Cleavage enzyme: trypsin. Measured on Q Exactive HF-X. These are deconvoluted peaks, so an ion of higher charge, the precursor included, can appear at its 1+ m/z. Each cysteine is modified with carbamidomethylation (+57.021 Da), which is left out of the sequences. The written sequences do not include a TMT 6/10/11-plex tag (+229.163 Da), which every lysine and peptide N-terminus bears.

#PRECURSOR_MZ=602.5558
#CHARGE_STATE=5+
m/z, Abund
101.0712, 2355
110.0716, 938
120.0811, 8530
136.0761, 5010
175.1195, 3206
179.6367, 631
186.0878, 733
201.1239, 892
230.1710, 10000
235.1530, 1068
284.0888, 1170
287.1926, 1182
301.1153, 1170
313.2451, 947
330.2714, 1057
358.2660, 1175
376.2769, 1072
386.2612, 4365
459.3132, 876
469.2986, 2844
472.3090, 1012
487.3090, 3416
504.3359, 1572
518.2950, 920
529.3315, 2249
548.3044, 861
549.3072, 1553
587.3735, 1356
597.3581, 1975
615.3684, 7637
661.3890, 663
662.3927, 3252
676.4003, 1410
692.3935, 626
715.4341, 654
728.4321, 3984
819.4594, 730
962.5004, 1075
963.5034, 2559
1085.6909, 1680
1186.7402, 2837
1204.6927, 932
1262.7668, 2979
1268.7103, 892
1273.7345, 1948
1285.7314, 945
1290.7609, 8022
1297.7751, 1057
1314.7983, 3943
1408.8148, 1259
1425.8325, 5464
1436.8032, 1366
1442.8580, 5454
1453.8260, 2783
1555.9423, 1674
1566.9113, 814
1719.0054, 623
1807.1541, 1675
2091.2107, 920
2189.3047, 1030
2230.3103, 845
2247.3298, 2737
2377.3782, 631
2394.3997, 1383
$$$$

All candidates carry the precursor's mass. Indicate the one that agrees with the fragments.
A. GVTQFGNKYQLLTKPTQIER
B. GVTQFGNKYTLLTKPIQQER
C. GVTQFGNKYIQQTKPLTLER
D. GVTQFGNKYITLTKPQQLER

Option C: GVTQFGNKYIQQTKPLTLER. Ion matches (b and y): 13 for A, 12 for B, 19 for C and 14 for D.

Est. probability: 0.99
Fragment assignments: 175.1195 -> y1, 518.2950 -> y4, 728.4321 -> y6, 1085.6909 -> y7, 1186.7402 -> y8, 1314.7983 -> y9, 1442.8580 -> y10, 1555.9423 -> y11, 1719.0054 -> y12, 2247.3298 -> y15, 2394.3997 -> y16, 287.1926 -> b1, 386.2612 -> b2, 487.3090 -> b3, 615.3684 -> b4, 819.4594 -> b6, 1290.7609 -> b8, 1453.8260 -> b9, 1566.9113 -> b10, 1297.7751 -> y9-NH3, 1425.8325 -> y10-NH3, 2230.3103 -> y15-NH3, 2377.3782 -> y16-NH3, 469.2986 -> b3-H2O, 597.3581 -> b4-H2O, 1273.7345 -> b8-NH3, 1436.8032 -> b9-NH3, 1408.8148 -> b19-H2O 2+, 358.2660 -> a2, 459.3132 -> a3, 587.3735 -> a4, 1262.7668 -> a8, 201.1239 -> int. VT, 472.3090 -> int. NK, 529.3315 -> int. GNK, 676.4003 -> int. FGNK, 692.3935 -> int. GNKY, 715.4341 -> int. QQTK, 101.0712 -> immonium Q, 120.0811 -> immonium F, 136.0761 -> immonium Y, 230.1710 -> intact tag